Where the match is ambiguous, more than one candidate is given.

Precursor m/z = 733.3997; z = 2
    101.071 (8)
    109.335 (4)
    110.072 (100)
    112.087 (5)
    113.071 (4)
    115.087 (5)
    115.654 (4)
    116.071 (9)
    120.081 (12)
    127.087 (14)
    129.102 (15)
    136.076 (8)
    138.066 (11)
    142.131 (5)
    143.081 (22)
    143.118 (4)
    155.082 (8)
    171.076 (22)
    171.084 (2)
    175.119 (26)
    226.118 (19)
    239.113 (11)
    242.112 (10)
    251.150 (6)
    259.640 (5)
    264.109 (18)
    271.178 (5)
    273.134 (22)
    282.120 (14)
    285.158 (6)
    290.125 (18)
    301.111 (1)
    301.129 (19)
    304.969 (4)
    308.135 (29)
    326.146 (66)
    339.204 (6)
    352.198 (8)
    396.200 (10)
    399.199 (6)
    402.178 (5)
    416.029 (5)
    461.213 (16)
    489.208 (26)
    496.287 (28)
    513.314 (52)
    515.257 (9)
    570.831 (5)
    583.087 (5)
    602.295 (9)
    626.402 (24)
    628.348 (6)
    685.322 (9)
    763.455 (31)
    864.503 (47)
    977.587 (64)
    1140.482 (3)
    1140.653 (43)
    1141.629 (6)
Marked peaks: 175.12 (y1), 513.31 (y4), 626.40 (y5), 763.46 (y6), 864.50 (y7), 977.59 (y8), 1140.65 (y9), 570.83 (y9++), 326.15 (b3), 489.21 (b4), 602.30 (b5), 271.18 (y2-NH3), 496.29 (y4-NH3), 171.08 (b2-H2O), 308.14 (b3-H2O), 685.32 (b6-H2O), 461.21 (a4), 226.12 (PQ internal), 239.11 (TH internal), 251.15 (HL internal), 273.13 (HY-CO internal), 301.13 (HY internal), 339.20 (LPQ internal), 352.20 (LTH internal), 402.18 (THY internal), 515.26 (THYL internal), 101.07 (imm Q), 110.07 (imm H), 112.09 (imm R-NH3), 136.08 (imm Y)
Sequences that fit:
1. STHYLTHLPQIR 99%
PTMs: none; Monoisotopic mass: 1464.7837 Da; Precursor error: +0.8 ppm; Intensity explained: 75%; Residues the ladder does not order: S1-H3, P9-I11

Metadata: Organism: Rattus rattus. Exploratory bottom-up proteomics of rat limb bones to see how post-mortem conditions affect bone protein decay over short forensic timescales. Whole carcasses and excised fleshed limbs were exposed on a plastic surface, and defleshed bones were buried in soil. Samples were retrieved at intervals over 28 weeks, with 0-week controls. Conditions of this sample: material: limb bone; extract: acid-insoluble guanidine hydrochloride extract. The protein sample was treated with trypsin for digestion. The mass spectrometer was Q Exactive HF.